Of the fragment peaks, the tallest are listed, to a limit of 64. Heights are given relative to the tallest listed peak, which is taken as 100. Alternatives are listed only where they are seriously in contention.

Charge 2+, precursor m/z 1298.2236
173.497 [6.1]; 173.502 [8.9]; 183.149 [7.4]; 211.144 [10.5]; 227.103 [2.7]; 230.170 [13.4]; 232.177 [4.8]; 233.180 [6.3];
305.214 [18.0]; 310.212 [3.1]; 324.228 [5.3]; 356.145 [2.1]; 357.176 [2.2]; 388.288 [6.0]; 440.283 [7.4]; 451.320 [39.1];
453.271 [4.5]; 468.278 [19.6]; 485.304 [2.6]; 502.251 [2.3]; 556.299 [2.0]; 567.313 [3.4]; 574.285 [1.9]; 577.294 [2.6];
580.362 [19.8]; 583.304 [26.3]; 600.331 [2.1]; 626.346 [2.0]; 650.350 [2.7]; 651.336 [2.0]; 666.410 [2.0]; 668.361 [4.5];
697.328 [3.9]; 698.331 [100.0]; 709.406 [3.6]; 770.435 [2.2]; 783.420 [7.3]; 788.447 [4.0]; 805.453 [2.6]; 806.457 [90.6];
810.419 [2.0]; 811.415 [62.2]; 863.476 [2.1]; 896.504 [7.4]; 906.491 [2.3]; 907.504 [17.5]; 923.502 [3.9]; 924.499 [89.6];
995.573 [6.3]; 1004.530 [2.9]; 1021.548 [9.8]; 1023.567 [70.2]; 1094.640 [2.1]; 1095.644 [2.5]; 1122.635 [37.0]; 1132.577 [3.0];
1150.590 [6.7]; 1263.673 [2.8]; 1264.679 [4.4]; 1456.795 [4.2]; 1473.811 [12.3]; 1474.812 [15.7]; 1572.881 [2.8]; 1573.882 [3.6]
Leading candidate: (tmtpro)-YDDILVVPIIENTPEEK(tmtpro)
Estimated probability: 0.99
Other possibilities: -
PTMs: a TMTpro tag on the N-terminus and a TMTpro tag on K17 | Elemental formula: C106[13C]14H193N21[15N]4O37 | Error: -0.5 ppm | Matched intensity: 89% | Bonds covered: 15 of 16 | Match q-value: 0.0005 | Source protein: Methylthioribulose-1-phosphate dehydratase (Apip, D3ZUI1) | Position in protein: 154-170 | Residues the ladder does not order: P8-I9
Fragment annotation: 183.149 int. PI-CO, 211.144 int. PI, 227.103 int. PE, 305.214 tag ion, 310.212 int. VPI, 324.228 int. PII, 356.145 int. PEE, 357.176 int. IEN, 440.283 a1, 451.320 y1, 453.271 int. PIIE, 468.278 b1, 567.313 int. PIIEN, 580.362 y2, 583.304 b2, 668.361 int. PIIENT, 698.331 b3, 709.406 y3, 783.420 a4, 788.447 y4-H2O, 806.457 y4, 811.415 b4, 896.504 a5, 906.491 b5-H2O, 907.504 y5, 924.499 b5, 995.573 a6, 1004.530 y6-NH3, 1021.548 y6, 1023.567 b6, 1094.640 a7, 1095.644 a7 M+1, 1122.635 b7, 1132.577 y7-H2O, 1150.590 y7, 1263.673 y8, 1456.795 y10-NH3, 1473.811 y10, 1474.812 y10 M+1, 1572.881 y11, 1573.882 y11 M+1

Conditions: Sample source (organism): Rattus norvegicus. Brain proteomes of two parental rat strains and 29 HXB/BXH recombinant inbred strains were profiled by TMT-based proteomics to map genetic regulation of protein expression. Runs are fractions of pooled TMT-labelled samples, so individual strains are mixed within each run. Recorded for this sample: material: whole brain. Cleavage enzyme: trypsin. MS2 spectra: HCD, acquired on Orbitrap Fusion.